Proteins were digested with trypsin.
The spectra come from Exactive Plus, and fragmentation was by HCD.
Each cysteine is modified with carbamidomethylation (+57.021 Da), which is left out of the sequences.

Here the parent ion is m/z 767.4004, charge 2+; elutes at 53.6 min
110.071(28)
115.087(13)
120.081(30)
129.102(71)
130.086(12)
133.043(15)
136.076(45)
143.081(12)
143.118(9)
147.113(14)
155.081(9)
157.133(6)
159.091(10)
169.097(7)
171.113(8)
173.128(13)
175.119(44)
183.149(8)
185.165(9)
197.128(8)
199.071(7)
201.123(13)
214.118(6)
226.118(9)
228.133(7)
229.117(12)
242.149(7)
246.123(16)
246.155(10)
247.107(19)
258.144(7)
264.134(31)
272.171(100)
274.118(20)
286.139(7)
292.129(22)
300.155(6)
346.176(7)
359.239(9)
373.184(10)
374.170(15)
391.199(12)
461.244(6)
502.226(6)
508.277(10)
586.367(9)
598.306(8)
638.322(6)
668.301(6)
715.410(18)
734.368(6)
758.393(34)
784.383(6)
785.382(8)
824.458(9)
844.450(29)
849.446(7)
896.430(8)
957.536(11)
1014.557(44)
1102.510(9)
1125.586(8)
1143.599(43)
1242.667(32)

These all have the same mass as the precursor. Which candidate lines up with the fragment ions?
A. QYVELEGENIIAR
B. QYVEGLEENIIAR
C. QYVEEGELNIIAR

Which one? B, QYVEGLEENIIAR.

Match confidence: 99%
Ion assignments:
m/z 136.076: Y immonium
m/z 143.118: int(GL-CO)
m/z 171.113: int(GL)
m/z 175.119: y1
m/z 201.123: int(VE-CO)
m/z 228.133: int(NI)
m/z 229.117: int(VE)
m/z 246.155: y2
m/z 264.134: a2
m/z 274.118: b2-H2O
m/z 286.139: int(VEG)
m/z 292.129: b2
m/z 300.155: int(EGL)
m/z 359.239: y3
m/z 373.184: b3-H2O
m/z 374.170: b3-NH3
m/z 391.199: b3
m/z 502.226: b4-H2O
m/z 586.367: y5
m/z 715.410: y6
m/z 758.393: prec-H2O++
m/z 844.450: y7
m/z 957.536: y8
m/z 1014.557: y9
m/z 1125.586: y10-H2O
m/z 1143.599: y10
m/z 1242.667: y11